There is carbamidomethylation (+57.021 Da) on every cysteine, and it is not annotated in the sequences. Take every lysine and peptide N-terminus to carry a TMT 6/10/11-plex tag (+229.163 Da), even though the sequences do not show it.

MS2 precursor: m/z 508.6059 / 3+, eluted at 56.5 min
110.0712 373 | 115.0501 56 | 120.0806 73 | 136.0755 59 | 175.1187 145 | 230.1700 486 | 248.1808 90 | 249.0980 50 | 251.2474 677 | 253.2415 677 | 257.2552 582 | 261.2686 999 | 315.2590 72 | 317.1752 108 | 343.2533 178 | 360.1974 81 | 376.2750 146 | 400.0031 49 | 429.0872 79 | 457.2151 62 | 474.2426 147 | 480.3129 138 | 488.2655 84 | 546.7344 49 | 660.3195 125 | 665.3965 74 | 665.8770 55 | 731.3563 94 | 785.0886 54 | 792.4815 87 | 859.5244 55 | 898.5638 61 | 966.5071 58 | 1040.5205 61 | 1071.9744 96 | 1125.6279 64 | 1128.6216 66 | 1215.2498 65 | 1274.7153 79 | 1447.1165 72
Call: IHANQAWNAGGR [99%]
Modifications: only the fixed ones
Calculated mass: 1522.7956 Da
Precursor error: +0.2 ppm
Labelled peaks: {"imm(H)": 110.0712, "y1": 175.1187, "cleaved tag": 230.1700, "a1": 315.2590, "b1": 343.2533, "y4": 360.1974, "y5-17": 457.2151, "y5": 474.2426, "b2": 480.3129, "y6": 660.3195, "b4": 665.3965, "y7": 731.3563}

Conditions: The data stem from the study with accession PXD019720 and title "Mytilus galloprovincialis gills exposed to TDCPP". Taxon: Mytilus galloprovincialis. Recorded for this sample: run type: fraction series; material: gills; mixed conditions: control, solvent control (acetone) and TDCPP 10 µg/L at 7 and 28 days; extract: high pH reversed-phase peptide fraction; fraction: fraction 7. enzyme=trypsin. Spectra were acquired on LTQ Orbitrap Elite.